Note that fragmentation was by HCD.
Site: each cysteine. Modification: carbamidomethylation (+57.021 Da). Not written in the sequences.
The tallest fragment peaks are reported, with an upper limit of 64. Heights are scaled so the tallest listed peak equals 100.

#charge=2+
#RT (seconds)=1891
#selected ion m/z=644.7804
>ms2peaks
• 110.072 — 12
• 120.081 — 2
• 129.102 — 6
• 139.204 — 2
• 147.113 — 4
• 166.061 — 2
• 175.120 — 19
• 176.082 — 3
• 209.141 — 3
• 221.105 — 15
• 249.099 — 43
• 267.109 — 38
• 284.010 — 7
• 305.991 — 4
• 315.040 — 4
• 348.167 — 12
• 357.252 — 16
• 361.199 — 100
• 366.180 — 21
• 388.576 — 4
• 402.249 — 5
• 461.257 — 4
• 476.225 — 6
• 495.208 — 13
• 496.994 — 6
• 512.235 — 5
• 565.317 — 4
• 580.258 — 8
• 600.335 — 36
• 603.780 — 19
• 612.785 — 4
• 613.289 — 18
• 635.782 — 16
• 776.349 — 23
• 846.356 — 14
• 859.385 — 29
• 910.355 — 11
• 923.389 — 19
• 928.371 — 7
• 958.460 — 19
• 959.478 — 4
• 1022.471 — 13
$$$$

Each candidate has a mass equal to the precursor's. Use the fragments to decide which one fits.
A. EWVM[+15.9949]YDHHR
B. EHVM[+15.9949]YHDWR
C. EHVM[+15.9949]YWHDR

B (EHVM[+15.9949]YHDWR). Matching b and y ions: 2 for A, 11 for B and 8 for C.

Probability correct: 99%
Peak annotations:
m/z 361.199: y2
m/z 249.099: b2-H2O
m/z 267.109: b2
m/z 859.385: y6-CH4SO
m/z 776.349: y5
m/z 366.180: b3
m/z 175.120: y1
m/z 958.460: y7-CH4SO
m/z 923.389: y6
m/z 613.289: y4
m/z 635.782: p-H2O²⁺
m/z 1022.471: y7
m/z 495.208: b4-H2O
m/z 110.072: H immonium
m/z 348.167: b3-H2O
m/z 910.355: b7-H2O
m/z 580.258: y8²⁺
m/z 928.371: b7
m/z 476.225: y3
m/z 612.785: p-CH4SO²⁺